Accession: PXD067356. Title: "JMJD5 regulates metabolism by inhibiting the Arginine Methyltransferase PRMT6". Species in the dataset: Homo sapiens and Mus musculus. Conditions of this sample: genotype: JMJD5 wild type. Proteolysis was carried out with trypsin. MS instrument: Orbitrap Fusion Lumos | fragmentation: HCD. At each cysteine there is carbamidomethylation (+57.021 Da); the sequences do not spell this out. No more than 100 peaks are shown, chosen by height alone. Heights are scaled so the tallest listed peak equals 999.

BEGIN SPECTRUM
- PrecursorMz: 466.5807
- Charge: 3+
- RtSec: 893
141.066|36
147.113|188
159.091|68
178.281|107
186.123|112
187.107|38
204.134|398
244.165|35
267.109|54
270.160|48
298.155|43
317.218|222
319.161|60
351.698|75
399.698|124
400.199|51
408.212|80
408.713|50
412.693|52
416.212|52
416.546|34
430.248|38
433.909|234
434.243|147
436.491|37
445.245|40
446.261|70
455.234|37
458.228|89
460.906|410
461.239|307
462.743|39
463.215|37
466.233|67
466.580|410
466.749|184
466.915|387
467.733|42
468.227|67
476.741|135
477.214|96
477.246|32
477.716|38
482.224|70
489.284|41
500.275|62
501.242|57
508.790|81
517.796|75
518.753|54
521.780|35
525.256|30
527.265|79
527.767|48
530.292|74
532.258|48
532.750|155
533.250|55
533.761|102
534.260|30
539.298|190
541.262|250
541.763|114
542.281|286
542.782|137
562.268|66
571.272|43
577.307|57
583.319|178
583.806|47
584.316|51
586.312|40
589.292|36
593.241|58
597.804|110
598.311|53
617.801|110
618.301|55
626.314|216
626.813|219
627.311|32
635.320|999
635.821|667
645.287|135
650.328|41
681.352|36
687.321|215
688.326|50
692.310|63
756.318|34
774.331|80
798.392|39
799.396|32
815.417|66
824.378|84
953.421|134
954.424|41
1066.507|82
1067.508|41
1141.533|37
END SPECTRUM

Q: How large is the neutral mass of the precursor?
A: The neutral mass is 1396.720 Da, from (m/z − 1.00728) × 3.

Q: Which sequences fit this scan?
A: KWQRTDHELGK (prob. 99%)

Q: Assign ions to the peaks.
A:
ion	m/z
y1	147.113
immonium W	159.091
y2-H2O	186.123
y2-NH3	187.107
y2	204.134
int(HE)	267.109
b2-NH3	298.155
y3	317.218
b6-NH3^2+	399.698
b6-NH3^2+ M+1	400.199
b6^2+	408.212
b6^2+ M+1	408.713
y4	446.261
parent-NH3^3+	460.906
parent-NH3^3+ M+1	461.239
parent^3+	466.580
parent^3+ M+1	466.915
b7-NH3^2+	468.227
b7^2+	476.741
b7^2+ M+1	477.246
int(QRTD)	501.242
b8-H2O^2+	532.258
b8-NH3^2+	532.750
b8-NH3^2+ M+1	533.250
b8^2+	541.262
b8^2+ M+1	541.763
y9^2+	542.281
y9^2+ M+1	542.782
y5	583.319
b9-NH3^2+	589.292
b9^2+	597.804
b9^2+ M+1	598.311
b10-NH3^2+	617.801
b10-NH3^2+ M+1	618.301
b10^2+	626.314
y10-NH3^2+	626.813
y10-NH3^2+ M+1	627.311
y10^2+	635.320
y10^2+ M+1	635.821
b6-NH3	798.392
b6-NH3 M+1	799.396
b6	815.417
Likely also present: GTEYYDGK/2 at m/z 466.70, with y3 319.161, y4 482.224, y5 645.287, y6 774.331